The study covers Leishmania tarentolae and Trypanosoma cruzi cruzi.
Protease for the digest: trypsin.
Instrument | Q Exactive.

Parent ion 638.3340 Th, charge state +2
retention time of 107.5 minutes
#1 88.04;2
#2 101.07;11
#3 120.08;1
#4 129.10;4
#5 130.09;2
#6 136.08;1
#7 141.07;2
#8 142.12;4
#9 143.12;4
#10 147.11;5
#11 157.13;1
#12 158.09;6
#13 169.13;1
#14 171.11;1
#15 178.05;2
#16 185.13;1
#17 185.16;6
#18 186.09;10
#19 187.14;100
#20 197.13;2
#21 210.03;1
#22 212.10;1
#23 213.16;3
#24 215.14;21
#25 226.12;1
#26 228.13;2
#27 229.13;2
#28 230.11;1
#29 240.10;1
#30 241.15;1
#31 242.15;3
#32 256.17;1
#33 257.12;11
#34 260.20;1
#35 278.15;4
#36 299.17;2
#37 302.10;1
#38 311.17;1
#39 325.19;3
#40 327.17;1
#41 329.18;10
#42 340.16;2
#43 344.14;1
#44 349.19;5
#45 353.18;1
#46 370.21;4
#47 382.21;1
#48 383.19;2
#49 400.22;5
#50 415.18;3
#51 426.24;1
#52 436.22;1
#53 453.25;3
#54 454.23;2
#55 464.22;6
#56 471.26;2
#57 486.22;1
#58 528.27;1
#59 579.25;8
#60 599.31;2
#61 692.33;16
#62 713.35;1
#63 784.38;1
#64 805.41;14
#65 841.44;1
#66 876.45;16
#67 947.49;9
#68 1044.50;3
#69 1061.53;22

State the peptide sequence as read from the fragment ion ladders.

In neutral form, the 2+ precursor at m/z 638.3340 has a mass of 1274.653 Da.

Take water plus a proton (19.018) as the start and read the y series from the C-terminus:
y1 147.11: +128.09 = K
y2 278.15: +131.04 = M
y3 349.19: +71.04 = A
y4 464.22: +115.03 = D
y5 579.25: +115.03 = D
y6 692.33: +113.08 = L/I
y7 805.41: +113.08 = L/I
y8 876.45: +71.04 = A
y9 947.49: +71.04 = A
y10 1061.53: +114.04 = N
From the final y ion to the whole peptide (MH+): 214.13 = a gap consistent with L/I + T

b series, N-terminal end first, starting from the mass of a proton (1.007):
b2 215.14: +214.13 = a gap consistent with L/I + T
b3 329.18: +114.04 = N
b4 400.22: +71.04 = A
b5 471.26: +71.04 = A

From these steps alone: <gap 214.13>NAALLDDAMK. Mass does not tell L from I, so L stands for either.

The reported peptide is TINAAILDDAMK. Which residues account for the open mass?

TI weighs 214.132, for the gap of 214.13.
The peptide's calculated mass is 1274.654 Da.

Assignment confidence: near certain, 99%
Matched peaks:
147.11	y1
278.15	y2
349.19	y3
464.22	y4
579.25	y5
692.33	y6
805.41	y7
876.45	y8
947.49	y9
1061.53	y10
215.14	b2
329.18	b3
400.22	b4
471.26	b5
129.10	y1-H2O
130.09	y1-NH3
1044.50	y10-NH3
197.13	b2-H2O
311.17	b3-H2O
382.21	b4-H2O
383.19	b4-NH3
453.25	b5-H2O
454.23	b5-NH3
187.14	a2
157.13	int AI-CO
158.09	int NA-CO
185.13	int AI
186.09	int NA
228.13	int IN
256.17	int AAI
257.12	int NAA
299.17	int INA
302.10	int DDA
344.14	int LDD
370.21	int INAA
415.18	int LDDA
88.04	Imm-D